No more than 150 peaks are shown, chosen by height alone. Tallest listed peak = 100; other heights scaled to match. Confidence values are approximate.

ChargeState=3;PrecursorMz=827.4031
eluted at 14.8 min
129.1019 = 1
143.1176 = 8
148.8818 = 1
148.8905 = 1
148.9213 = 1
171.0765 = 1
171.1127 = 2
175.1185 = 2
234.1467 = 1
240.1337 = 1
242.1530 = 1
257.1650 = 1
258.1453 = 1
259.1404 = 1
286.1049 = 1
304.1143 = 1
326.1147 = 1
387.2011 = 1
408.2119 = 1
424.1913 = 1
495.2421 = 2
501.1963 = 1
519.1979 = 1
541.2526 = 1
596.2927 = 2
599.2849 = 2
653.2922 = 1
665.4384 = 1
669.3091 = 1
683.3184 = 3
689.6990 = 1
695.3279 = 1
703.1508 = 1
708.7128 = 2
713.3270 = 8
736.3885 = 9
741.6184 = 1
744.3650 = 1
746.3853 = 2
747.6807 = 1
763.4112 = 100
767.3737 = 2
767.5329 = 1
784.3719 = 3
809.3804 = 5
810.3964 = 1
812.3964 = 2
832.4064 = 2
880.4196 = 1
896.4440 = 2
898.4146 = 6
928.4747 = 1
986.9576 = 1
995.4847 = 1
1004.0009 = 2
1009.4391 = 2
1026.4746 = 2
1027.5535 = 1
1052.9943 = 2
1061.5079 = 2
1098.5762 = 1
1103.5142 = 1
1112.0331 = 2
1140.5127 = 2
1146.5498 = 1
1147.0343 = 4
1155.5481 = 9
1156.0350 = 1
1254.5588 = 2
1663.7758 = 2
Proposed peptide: AVSTDSQKPLAQNNQNTSTSSSSK
Confidence in the match: 0.99
Modified residues: none; Formula: C98H166N32O43; Theoretical neutral mass: 2479.1787 Da; Matched intensity: 32%; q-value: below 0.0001; Protein's organism: Pisum sativum; Observed mass: 2479.187 Da; Residues whose order the peaks leave open: A1-V2, S6-Q7, P9-L10, S23-K24
Fragment ions: 234.1467 -> y2; 408.2119 -> y4; 495.2421 -> y5; 596.2927 -> y6; 683.3184 -> y7; 784.3719 -> y8; 898.4146 -> y9; 1026.4746 -> y10; 1140.5127 -> y11; 1254.5588 -> y12; 1663.7758 -> y16; 832.4064 -> y16++; 896.4440 -> y17++; 1004.0009 -> y19++; 1061.5079 -> y20++; 1112.0331 -> y21++; 1155.5481 -> y22++; 171.1127 -> b2; 258.1453 -> b3; 1027.5535 -> b10; 1098.5762 -> b11; 129.1019 -> y1-H2O; 880.4196 -> y9-H2O; 1009.4391 -> y10-NH3; 995.4847 -> y19-NH3++; 1052.9943 -> y20-NH3++; 1103.5142 -> y21-NH3++; 1146.5498 -> y22-H2O++; 1147.0343 -> y22-NH3++; 240.1337 -> b3-H2O; 143.1176 -> a2; 286.1049 -> int STD-H2O; 304.1143 -> int STD

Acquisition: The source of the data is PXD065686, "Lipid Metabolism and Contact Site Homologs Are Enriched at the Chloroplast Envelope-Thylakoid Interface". In terms of species, the sample is from Lathyrus oleraceus. Sample conditions: material: chloroplast membrane fraction; extract: sucrose gradient membrane fraction, in-gel tryptic digest. Proteins were proteolysed with trypsin. The instrument in this experiment was Orbitrap Eclipse.